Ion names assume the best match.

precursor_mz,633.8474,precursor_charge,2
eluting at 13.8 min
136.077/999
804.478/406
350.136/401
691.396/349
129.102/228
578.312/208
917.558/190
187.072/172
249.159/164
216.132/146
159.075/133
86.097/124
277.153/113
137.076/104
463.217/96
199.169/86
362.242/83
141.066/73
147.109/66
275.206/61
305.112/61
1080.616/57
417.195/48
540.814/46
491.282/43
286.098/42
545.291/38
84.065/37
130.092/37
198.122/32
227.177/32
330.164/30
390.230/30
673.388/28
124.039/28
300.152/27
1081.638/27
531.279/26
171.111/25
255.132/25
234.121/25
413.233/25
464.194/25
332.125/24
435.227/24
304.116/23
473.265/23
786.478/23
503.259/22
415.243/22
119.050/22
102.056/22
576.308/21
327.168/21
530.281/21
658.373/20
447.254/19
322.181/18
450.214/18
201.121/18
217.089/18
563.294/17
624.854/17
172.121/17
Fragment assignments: {"Imm-L/I": 86.097, "Imm-E": 102.056, "y1-H2O": 129.102, "Imm-Y": 136.077, "y1": 147.109, "a2": 159.075, "b2": 187.072, "internal SK-H2O": 198.122, "internal LS": 201.121, "internal SK": 216.132, "internal LL": 227.177, "internal YL-CO": 249.159, "y2": 275.206, "internal YL": 277.153, "internal SES-H2O": 286.098, "internal SES": 304.116, "internal LSE": 330.164, "b3-H2O": 332.125, "b3": 350.136, "y3": 362.242, "internal LSES": 417.195, "a4": 435.227, "b4": 463.217, "y4-H2O": 473.265, "y4": 491.282, "y9 2+": 540.814, "b5": 576.308, "y5": 578.312, "parent-H2O 2+": 624.854, "y6-H2O": 673.388, "y6": 691.396, "y7-H2O": 786.478, "y7": 804.478, "y8": 917.558, "y9": 1080.616}
Proposed sequence: GEYLLLSESKK
Estimated probability: 0.99
Close rivals: none in contention
Modified residues: none; Calculated monoisotopic mass: 1265.6867 Da; Error: -5.1 ppm; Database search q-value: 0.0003; Protein match: L-2-hydroxyglutarate dehydrogenase, mitochondrial (410999, A0A7M7GZX1); Protein positions: 274-284; Organism: Apis mellifera; Observed mass: 1265.680 Da; Residues the ladder does not order: G1-E2

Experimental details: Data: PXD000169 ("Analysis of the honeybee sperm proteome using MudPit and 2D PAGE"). Taxonomy: Apis mellifera. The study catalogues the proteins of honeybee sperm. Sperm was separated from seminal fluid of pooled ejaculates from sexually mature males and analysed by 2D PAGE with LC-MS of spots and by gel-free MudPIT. The proteins were cleaved with trypsin.